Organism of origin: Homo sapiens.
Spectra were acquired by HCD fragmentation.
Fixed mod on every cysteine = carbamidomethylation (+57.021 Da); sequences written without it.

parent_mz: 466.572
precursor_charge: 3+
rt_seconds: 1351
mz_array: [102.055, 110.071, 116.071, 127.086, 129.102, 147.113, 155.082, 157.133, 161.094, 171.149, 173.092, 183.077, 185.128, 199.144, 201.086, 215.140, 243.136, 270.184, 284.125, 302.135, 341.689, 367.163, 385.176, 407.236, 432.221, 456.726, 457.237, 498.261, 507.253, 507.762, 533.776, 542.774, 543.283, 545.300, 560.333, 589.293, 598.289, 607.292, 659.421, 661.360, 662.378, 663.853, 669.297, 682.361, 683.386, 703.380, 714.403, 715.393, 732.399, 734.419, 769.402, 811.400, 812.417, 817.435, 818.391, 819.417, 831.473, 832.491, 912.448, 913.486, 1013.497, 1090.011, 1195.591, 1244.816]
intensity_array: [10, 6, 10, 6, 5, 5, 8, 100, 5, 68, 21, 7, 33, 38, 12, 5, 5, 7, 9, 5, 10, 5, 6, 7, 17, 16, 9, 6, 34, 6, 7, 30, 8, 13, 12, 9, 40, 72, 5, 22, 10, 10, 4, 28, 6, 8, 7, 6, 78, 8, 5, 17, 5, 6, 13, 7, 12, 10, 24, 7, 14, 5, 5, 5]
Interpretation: ALEATTEHIRQE
Estimated probability: 99%
Mods: none; Formula: C58H96N18O22; Calculated mass: 1396.6947 Da; Explained intensity: 54%; Cleavages seen: 8 of 11; Species: Homo sapiens; Neutral mass: 1396.694 Da
Matched peaks: 102.055: imm. E; 110.071: imm. H; 155.082: internal AT-18; 157.133: a2; 173.092: internal AT; 183.077: internal EA-18; 185.128: b2; 201.086: internal EA; 284.125: internal EAT-18; 302.135: internal EAT; 341.689: y5^2+; 432.221: y3; 456.726: y7^2+; 507.253: y8^2+; 533.776: y9-18^2+; 542.774: y9^2+; 545.300: y4; 598.289: y10-18^2+; 607.292: y10^2+; 682.361: y5; 811.400: y6; 912.448: y7; 1013.497: y8; 1195.591: y10-18